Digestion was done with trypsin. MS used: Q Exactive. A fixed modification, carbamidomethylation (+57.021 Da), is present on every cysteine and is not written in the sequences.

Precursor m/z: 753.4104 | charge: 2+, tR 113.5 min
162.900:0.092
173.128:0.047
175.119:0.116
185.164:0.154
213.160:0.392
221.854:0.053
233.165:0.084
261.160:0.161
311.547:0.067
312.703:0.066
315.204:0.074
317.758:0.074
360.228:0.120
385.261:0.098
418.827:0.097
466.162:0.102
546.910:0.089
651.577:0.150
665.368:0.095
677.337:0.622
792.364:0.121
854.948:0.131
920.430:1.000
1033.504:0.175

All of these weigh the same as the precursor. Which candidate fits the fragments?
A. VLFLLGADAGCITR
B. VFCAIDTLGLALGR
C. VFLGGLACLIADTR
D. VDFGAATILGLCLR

Option: A; peptide: VLFLLGADAGCITR.

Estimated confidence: very high, 99%
Explained peaks:
920.430: y9
677.337: y6
213.160: b2
1033.504: y10
261.160: int(LF)
185.164: a2
792.364: y7
360.228: b3
175.119: y1
233.165: int(LF-28)